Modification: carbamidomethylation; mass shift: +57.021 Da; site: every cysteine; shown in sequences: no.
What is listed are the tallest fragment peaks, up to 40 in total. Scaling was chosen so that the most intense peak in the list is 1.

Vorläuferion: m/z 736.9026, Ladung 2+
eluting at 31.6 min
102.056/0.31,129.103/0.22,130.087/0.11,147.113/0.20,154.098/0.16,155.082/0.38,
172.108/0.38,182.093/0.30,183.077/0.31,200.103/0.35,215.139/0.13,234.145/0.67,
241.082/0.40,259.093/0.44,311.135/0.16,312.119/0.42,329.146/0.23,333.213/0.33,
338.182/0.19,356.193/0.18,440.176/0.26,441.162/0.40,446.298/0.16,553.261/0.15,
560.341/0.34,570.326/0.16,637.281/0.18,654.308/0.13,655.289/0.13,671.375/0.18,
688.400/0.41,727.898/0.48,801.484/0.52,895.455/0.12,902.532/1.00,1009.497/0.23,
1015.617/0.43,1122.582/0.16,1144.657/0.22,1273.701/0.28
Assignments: y1 = 147.113, y2 = 234.145, y3 = 333.213, y4 = 446.298, y5 = 560.341, y6 = 688.400, y7 = 801.484, y8 = 902.532, y9 = 1015.617, y10 = 1144.657, y11 = 1273.701, b2 = 200.103, b3 = 329.146, y1-H2O = 129.103, y1-NH3 = 130.087, y6-NH3 = 671.375, b2-H2O = 182.093, b2-NH3 = 183.077, b3-H2O = 311.135, b3-NH3 = 312.119, b4-H2O = 440.176, b4-NH3 = 441.162, b5-H2O = 553.261, b6-H2O = 654.308, b6-NH3 = 655.289, b8-H2O = 895.455, b9-H2O = 1009.497, b10-H2O = 1122.582, a2 = 172.108, prec-H2O++ = 727.898, int(LT) = 215.139, int(EE-H2O) = 241.082, int(EE) = 259.093, int(LQN) = 356.193, imm(E) = 102.056
Possible identities:
1. QAEELTLQNLVSK [0.99]
Modified residues: none
Precursor mass error: +1.6 ppm
Explained intensity: 91%
Backbone bonds with an ion: 11 of 12
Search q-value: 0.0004
Stretches of unproven order: Q1-A2

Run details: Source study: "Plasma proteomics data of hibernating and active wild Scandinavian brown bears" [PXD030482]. Derived from Ursus arctos arctos. Recorded for this sample: material: blood plasma (EDTA); extract: 50K MWCO filter permeate. Proteolytic enzyme: trypsin. Recorded with HCD fragmentation (instrument: Q Exactive HF).